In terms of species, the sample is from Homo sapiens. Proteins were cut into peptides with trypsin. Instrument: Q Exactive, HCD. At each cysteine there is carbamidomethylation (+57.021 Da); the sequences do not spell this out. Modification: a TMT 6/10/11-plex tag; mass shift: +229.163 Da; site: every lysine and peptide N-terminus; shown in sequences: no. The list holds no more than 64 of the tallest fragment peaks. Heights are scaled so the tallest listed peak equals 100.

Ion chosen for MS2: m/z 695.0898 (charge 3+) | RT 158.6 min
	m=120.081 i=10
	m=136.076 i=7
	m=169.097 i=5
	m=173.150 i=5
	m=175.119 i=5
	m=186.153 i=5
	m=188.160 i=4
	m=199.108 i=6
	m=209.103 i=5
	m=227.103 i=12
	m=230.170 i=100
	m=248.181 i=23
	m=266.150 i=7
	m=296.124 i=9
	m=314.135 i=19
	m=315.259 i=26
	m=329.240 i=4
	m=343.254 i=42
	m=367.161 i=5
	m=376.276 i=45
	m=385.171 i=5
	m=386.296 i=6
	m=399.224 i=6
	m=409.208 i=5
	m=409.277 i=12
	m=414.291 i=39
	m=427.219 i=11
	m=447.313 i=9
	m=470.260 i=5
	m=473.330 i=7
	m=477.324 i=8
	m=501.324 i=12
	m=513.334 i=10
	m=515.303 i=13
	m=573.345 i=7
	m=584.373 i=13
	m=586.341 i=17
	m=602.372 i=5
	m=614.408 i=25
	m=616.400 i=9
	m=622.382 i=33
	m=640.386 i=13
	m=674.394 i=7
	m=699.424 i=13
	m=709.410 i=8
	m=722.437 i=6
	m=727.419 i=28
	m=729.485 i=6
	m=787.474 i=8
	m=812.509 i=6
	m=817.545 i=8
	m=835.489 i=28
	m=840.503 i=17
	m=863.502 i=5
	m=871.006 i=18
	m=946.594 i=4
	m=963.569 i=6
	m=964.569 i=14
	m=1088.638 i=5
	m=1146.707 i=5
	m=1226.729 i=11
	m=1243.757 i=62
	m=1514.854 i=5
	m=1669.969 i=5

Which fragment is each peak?
whole tag 230.170 | y9+ 1243.757 | y1+ 376.276 | b1+ 343.254 | b2+ 414.291 | y9++ 622.382 | b5+ 727.419 | y13++ 835.489 | a1+ 315.259 | internal PES 314.135 | y14++ 871.006 | b6+ 840.503 | a5+ 699.424 | b4+ 640.386 | internal PE 227.103 | y5++ 409.277 | internal PESI 427.219 | y9-NH3+ 1226.729 | internal PES-H2O 296.124 | y3-NH3+ 616.400 | y5+ 817.545 | b5-H2O+ 709.410 | internal PE-CO 199.108 | a6+ 812.509 | y4-NH3+ 729.485 | y11++ 722.437 | a2+ 386.296 | y8+ 1146.707 | internal AP 169.097 | internal APES 385.171 | y13+ 1669.969 | y6+ 946.594

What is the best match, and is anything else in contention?
1. IAPESIPSLEALTRK: 98%